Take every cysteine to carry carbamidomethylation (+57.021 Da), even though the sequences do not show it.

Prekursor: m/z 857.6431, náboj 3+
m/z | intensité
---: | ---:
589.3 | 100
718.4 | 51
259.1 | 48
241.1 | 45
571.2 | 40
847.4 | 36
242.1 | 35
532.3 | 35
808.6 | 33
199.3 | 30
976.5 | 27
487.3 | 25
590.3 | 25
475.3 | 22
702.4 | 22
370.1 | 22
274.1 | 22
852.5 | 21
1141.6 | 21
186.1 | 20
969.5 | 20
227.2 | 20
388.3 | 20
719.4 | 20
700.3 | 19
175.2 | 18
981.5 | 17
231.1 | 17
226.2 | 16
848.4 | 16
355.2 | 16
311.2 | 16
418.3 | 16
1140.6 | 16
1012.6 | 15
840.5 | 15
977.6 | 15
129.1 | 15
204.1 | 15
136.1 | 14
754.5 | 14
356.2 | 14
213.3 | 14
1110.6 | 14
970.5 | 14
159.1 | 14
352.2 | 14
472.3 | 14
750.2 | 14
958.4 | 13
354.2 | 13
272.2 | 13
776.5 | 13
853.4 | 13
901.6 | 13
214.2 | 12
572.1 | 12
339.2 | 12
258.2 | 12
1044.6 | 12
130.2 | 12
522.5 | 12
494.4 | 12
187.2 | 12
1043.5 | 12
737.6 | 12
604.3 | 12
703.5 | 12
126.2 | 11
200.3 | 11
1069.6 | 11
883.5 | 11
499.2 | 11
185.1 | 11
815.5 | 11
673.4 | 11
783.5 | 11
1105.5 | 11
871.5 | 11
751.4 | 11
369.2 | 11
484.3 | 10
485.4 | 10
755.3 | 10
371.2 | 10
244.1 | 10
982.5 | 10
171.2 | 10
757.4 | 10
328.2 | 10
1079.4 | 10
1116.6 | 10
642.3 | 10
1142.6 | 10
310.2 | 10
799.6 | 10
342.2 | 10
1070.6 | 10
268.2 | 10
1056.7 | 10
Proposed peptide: AGPLGGS(+79.97)S(+79.97)YEEEEEEEEGGGGGER
Est. probability: 80%
Other candidates: AGPLGGS(+79.97)SY(+79.97)EEEEEEEEGGGGGER, probability 10%; AGPLGGSS(+79.97)Y(+79.97)EEEEEEEEGGGGGER, probability 5%
From protein: Nectin-1 (NECTIN1, Q15223); Species: Homo sapiens; Neutral mass: 2569.907 Da
Labelled peaks (top candidate): 129.1 (b2) | 136.1 (Imm-Y) | 175.2 (y1) | 226.2 (b3) | 339.2 (b4) | 418.3 (y4) | 475.3 (y5) | 532.3 (y6) | 589.3 (y7) | 590.3 (y7+i) | 700.3 (y8-H2O) | 718.4 (y8) | 719.4 (y8+i) | 847.4 (y9) | 848.4 (y9+i) | 958.4 (y10-H2O) | 976.5 (y10) | 977.6 (y10+i) | 1079.4 (b10) | 1105.5 (y11)

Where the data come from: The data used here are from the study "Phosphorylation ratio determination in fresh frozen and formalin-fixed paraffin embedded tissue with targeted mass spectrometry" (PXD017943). Sample organism: Homo sapiens. Sample details: material: fresh frozen brain tissue; clinical group: normal brain. Instrument of acquisition: Orbitrap Fusion Lumos. MS2 resolution: low (0.5 m/z tolerance).